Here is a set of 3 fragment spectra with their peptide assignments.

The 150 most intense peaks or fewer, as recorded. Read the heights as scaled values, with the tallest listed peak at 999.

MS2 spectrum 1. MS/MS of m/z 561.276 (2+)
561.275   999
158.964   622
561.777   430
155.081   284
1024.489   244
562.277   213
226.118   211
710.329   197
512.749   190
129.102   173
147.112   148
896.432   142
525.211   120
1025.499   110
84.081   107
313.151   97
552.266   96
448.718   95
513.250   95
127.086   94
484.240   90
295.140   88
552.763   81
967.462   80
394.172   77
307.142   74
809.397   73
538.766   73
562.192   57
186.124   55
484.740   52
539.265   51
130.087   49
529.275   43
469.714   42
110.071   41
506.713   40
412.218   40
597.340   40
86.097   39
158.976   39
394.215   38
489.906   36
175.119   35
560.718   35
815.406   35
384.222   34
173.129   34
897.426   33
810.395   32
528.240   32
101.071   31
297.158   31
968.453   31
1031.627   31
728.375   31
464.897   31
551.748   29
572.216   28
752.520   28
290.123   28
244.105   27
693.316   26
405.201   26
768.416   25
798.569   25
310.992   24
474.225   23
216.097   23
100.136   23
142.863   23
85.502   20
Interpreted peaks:
175.119 → y1
710.329 → y6
809.397 → y7
405.201 → y7(2+)
896.432 → y8
448.718 → y8(2+)
967.462 → y9
484.240 → y9(2+)
155.081 → b2
226.118 → b3
313.151 → b4
412.218 → b5
295.140 → b4-H2O
394.215 → b5-H2O
127.086 → a2
384.222 → a5
529.275 → precursor-CH4SO(2+)
552.266 → precursor-H2O(2+)
561.275 → precursor(2+)
484.740 → y9(2+) 13C
552.763 → precursor-H2O(2+) 13C
561.777 → precursor(2+) 13C
562.277 → precursor(2+) 13C2
810.395 → y7 13C
897.426 → y8 13C
968.453 → y9 13C
Candidate sequences:
* GPASVGFSPM(ox)R [98%]

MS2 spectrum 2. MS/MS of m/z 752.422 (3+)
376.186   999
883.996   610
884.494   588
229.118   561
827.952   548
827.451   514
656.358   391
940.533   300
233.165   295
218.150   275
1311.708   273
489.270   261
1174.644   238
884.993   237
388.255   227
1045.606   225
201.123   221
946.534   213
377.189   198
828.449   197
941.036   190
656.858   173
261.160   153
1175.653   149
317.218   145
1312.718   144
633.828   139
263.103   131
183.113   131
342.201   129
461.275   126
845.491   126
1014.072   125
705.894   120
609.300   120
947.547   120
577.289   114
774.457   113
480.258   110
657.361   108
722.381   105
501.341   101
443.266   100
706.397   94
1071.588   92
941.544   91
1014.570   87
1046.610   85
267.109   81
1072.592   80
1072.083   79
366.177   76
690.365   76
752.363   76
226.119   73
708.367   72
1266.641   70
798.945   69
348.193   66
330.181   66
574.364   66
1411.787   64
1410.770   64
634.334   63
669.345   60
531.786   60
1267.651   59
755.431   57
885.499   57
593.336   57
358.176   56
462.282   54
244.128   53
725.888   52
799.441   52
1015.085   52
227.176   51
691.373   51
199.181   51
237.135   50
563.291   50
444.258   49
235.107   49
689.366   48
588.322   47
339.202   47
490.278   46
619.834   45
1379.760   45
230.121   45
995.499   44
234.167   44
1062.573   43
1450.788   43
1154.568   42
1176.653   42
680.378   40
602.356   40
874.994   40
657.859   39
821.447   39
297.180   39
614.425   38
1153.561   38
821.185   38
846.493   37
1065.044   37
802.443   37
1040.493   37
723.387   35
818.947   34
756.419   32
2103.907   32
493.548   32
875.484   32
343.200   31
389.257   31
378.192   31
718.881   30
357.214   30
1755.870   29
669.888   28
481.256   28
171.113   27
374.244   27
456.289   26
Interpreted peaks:
218.150 → y2
317.218 → y3
388.255 → y4
501.341 → y5
614.425 → y6
774.457 → y7
946.534 → y9
1045.606 → y10
1174.644 → y11
1311.708 → y12
656.358 → y12(2+)
755.431 → y14(2+)
798.945 → y15(2+)
827.451 → y16(2+)
883.996 → y17(2+)
940.533 → y18(2+)
1014.072 → y19(2+)
1071.588 → y20(2+)
229.118 → b2
376.186 → b3
489.270 → b4
602.356 → b5
845.491 → b8
1410.770 → b13
705.894 → b13(2+)
818.947 → y16-NH3(2+)
874.994 → y17-H2O(2+)
875.484 → y17-NH3(2+)
1062.573 → y20-H2O(2+)
358.176 → b3-H2O
201.123 → a2
348.193 → a3
461.275 → a4
574.364 → a5
171.113 → LG internal
199.181 → LL-CO internal
226.119 → GSV-H2O internal
227.176 → LL internal
233.165 → FL-CO internal
235.107 → DF-CO internal
237.135 → VH internal
244.128 → GSV internal
261.160 → FL internal
263.103 → DF internal
267.109 → HE internal
343.200 → GSVV internal
357.214 → LGSV internal
366.177 → VHE internal
374.244 → FLL internal
230.121 → b2 13C
234.167 → FL-CO internal 13C
377.189 → b3 13C
378.192 → b3 13C2
389.257 → y4 13C
462.282 → a4 13C
490.278 → b4 13C
656.858 → y12(2+) 13C
657.361 → y12(2+) 13C2
657.859 → y12(2+) 13C3
706.397 → b13(2+) 13C
799.441 → y15(2+) 13C
827.952 → y16(2+) 13C
828.449 → y16(2+) 13C2
846.493 → b8 13C
884.494 → y17(2+) 13C
884.993 → y17(2+) 13C2
885.499 → y17(2+) 13C3
941.036 → y18(2+) 13C
941.544 → y18(2+) 13C2
947.547 → y9 13C
1014.570 → y19(2+) 13C
1015.085 → y19(2+) 13C2
1046.610 → y10 13C
1072.083 → y20(2+) 13C
1072.592 → y20(2+) 13C2
1175.653 → y11 13C
1176.653 → y11 13C2
1312.718 → y12 13C
1411.787 → b13 13C
Candidate sequences:
* LDFLLGSVVHEVTAC(cam)LIAVAK [99%]

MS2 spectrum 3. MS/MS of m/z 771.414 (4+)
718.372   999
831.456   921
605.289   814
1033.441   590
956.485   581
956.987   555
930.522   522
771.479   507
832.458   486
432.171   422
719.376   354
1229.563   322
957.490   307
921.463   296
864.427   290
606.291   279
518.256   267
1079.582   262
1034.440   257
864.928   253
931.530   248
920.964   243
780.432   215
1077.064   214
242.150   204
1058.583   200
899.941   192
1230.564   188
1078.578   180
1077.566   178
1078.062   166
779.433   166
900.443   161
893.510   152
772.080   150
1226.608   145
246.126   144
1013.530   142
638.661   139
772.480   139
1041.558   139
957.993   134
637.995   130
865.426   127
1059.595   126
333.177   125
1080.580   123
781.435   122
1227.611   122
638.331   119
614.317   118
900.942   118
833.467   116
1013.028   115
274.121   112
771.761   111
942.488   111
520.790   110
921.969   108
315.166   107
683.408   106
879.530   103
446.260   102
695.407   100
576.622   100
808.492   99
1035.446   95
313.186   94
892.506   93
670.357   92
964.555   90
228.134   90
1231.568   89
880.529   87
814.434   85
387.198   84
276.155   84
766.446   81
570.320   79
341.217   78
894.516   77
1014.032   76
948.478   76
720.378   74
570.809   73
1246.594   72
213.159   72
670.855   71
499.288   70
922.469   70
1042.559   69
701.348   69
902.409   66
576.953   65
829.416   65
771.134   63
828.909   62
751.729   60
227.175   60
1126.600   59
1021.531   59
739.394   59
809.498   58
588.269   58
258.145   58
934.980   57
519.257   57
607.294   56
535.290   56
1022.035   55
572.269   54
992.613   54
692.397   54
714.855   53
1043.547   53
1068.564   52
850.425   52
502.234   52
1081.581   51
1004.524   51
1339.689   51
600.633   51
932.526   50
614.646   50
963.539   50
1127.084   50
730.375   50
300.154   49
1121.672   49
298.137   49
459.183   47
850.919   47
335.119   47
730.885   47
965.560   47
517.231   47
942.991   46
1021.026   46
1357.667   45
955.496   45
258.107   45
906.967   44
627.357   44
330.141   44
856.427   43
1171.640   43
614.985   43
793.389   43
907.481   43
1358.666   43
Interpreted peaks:
276.155 → y2
518.256 → y4
605.289 → y5
718.372 → y6
831.456 → y7
930.522 → y8
1058.583 → y9
274.121 → b2
502.234 → b4
902.409 → b7
1033.441 → b8
517.231 → b8(2+)
1229.563 → b10
1357.667 → b11
793.389 → b13(2+)
828.909 → b14(2+)
864.427 → b15(2+)
576.622 → b15(3+)
920.964 → b16(2+)
614.317 → b16(3+)
956.485 → b17(2+)
637.995 → b17(3+)
1013.028 → b18(2+)
1077.064 → b19(2+)
1126.600 → b20(2+)
258.145 → y2-H2O
588.269 → y5-NH3
701.348 → y6-NH3
814.434 → y7-NH3
1041.558 → y9-NH3
520.790 → y9-H2O(2+)
1004.524 → b18-NH3(2+)
246.126 → a2
213.159 → VL internal
227.175 → LI internal
228.134 → QV internal
242.150 → LQ internal
258.107 → QE internal
300.154 → VEA internal
313.186 → ALQ internal
315.166 → ISN internal
330.141 → SNQ internal
341.217 → LQV internal
459.183 → SNQE internal
519.257 → y4 13C
576.953 → b15(3+) 13C
606.291 → y5 13C
607.294 → y5 13C2
614.646 → b16(3+) 13C
614.985 → b16(3+) 13C2
638.331 → b17(3+) 13C
638.661 → b17(3+) 13C2
719.376 → y6 13C
720.378 → y6 13C2
829.416 → b14(2+) 13C
832.458 → y7 13C
833.467 → y7 13C2
864.928 → b15(2+) 13C
865.426 → b15(2+) 13C2
921.463 → b16(2+) 13C
921.969 → b16(2+) 13C2
922.469 → b16(2+) 13C3
931.530 → y8 13C
932.526 → y8 13C2
956.987 → b17(2+) 13C
957.490 → b17(2+) 13C2
957.993 → b17(2+) 13C3
1013.530 → b18(2+) 13C
1014.032 → b18(2+) 13C2
1034.440 → b8 13C
1035.446 → b8 13C2
1042.559 → y9-NH3 13C
1043.547 → y9-NH3 13C2
1059.595 → y9 13C
1077.566 → b19(2+) 13C
1078.062 → b19(2+) 13C2
1078.578 → b19(2+) 13C3
1127.084 → b20(2+) 13C
1230.564 → b10 13C
1231.568 → b10 13C2
1358.666 → b11 13C
Candidate sequences:
* C(cam)LIDDREMPVKVEAAIALQVLISNQEK [99%]

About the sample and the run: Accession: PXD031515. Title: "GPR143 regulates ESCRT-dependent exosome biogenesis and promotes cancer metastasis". Taxonomy: Homo sapiens. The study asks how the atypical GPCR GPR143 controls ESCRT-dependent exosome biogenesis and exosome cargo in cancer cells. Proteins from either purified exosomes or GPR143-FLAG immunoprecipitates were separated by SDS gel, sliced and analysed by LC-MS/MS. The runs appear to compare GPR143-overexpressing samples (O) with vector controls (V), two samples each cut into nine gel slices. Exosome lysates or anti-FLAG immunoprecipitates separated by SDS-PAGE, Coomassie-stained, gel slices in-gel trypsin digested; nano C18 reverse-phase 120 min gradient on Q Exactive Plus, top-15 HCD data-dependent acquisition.